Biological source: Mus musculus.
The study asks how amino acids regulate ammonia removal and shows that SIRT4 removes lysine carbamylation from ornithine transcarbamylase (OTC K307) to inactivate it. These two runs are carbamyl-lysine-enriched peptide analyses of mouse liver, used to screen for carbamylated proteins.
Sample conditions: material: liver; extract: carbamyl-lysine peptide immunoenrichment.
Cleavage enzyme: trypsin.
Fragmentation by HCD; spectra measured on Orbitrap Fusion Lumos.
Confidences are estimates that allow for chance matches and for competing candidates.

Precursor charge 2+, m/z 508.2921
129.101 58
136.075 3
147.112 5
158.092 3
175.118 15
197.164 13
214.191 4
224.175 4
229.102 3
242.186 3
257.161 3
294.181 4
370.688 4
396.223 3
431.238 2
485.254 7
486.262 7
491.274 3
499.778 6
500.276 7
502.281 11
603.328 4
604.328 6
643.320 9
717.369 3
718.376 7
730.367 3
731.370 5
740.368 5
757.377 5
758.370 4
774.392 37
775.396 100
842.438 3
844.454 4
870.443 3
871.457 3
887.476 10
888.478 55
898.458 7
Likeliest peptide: KIGNTPMVR, probability 99%
PTMs: none
Formula: C43H78N14O12S
Monoisotopic mass: 1014.5644 Da
Precursor mass error: +5.1 ppm
From protein: Cystathionine beta-synthase (Cbs, Q91WT9)
Position in protein: 80-88
Protein's organism: Mus musculus
Observed mass: 1014.570 Da
Order taken from the database: P6-V8
What each peak is: 175.12: y1; 502.28: y4; 603.33: y5; 717.37: y6; 774.39: y7; 887.48: y8; 242.19: b2; 158.09: y1-NH3; 257.16: y2-NH3; 485.25: y4-NH3; 870.44: y8-NH3; 224.18: b2-H2O; 396.22: b4-NH3; 214.19: a2; 499.78: prec-NH3++; 500.28: prec-NH3++ isotope